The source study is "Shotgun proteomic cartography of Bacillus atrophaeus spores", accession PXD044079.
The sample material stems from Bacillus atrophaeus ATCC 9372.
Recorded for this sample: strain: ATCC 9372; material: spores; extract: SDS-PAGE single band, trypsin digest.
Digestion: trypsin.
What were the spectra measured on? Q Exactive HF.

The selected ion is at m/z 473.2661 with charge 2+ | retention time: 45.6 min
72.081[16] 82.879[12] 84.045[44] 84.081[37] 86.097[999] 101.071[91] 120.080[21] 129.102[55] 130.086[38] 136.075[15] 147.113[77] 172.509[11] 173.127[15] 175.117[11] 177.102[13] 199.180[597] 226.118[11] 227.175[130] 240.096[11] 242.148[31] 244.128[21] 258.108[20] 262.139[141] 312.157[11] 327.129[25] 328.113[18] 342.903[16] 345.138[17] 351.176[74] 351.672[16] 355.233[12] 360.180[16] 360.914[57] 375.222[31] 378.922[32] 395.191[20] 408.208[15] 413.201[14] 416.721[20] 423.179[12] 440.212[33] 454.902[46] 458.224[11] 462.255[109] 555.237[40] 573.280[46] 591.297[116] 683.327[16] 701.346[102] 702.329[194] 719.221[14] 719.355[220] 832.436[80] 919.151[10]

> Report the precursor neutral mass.
Computed: 944.518 Da. Method: (m/z − 1.00728) × 2.

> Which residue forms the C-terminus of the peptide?
Lysine, i.e. K.

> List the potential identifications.
LLQESIDK (0.99)

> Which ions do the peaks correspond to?
- imm(E-18), 84.05
- imm(K-17), 84.08
- imm(L/I), 86.10
- imm(Q), 101.07
- y_1-18, 129.10
- y_1-17, 130.09
- y_1, 147.11
- a_2, 199.18
- b_2, 227.18
- int. QE-18, 240.10
- int. LQ, 242.15
- y_2-18, 244.13
- int. QE, 258.11
- y_2, 262.14
- int. QES-18, 327.13
- int. QES, 345.14
- y_6-18^2, 351.18
- y_6-17^2, 351.67
- b_3, 355.23
- y_6^2, 360.18
- y_3, 375.22
- y_7-17^2, 408.21
- y_7^2, 416.72
- int. LQES, 458.22
- y_4, 462.26
- y_5, 591.30
- y_6-18, 701.35
- y_6-17, 702.33
- y_6, 719.36
- y_7, 832.44

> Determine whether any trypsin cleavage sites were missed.
Count: 0.